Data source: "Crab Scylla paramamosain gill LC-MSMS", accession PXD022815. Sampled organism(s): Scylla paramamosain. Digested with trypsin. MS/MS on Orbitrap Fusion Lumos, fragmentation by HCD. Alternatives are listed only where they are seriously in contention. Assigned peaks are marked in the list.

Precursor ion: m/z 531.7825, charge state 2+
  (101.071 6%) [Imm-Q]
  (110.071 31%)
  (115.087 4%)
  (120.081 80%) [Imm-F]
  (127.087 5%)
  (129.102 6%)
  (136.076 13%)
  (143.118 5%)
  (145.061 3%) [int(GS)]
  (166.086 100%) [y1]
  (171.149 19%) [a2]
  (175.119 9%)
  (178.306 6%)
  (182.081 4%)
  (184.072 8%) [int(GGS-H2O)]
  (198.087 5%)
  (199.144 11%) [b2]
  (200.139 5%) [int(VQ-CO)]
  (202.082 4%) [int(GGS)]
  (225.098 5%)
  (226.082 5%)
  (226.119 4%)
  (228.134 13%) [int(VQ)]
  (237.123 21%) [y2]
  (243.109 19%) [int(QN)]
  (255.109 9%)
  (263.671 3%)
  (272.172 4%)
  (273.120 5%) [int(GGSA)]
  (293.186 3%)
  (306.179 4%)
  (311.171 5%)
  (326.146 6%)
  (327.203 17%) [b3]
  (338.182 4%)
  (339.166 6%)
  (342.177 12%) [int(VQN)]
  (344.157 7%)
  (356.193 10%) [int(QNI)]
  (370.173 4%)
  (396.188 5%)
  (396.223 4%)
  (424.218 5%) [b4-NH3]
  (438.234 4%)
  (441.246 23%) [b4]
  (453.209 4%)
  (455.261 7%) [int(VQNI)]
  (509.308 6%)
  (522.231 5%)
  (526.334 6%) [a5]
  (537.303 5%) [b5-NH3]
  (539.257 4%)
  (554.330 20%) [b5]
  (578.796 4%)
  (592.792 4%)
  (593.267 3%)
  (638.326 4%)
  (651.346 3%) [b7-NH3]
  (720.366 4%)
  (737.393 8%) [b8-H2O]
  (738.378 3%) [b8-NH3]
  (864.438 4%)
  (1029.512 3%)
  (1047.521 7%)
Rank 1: VVQNIGGSAAF (99%)
Error: -0.1 ppm; Bond coverage: 6 of 10; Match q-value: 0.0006; From protein: Basement membrane-specific heparan sulfate proteoglycan core protein (O3P69_003490, A0AAW0UMJ9); Taxon: Scylla paramamosain; Neutral mass: 1061.550 Da; Specificity: one end was not made by the enzyme; Order not shown by the fragments: G6-A9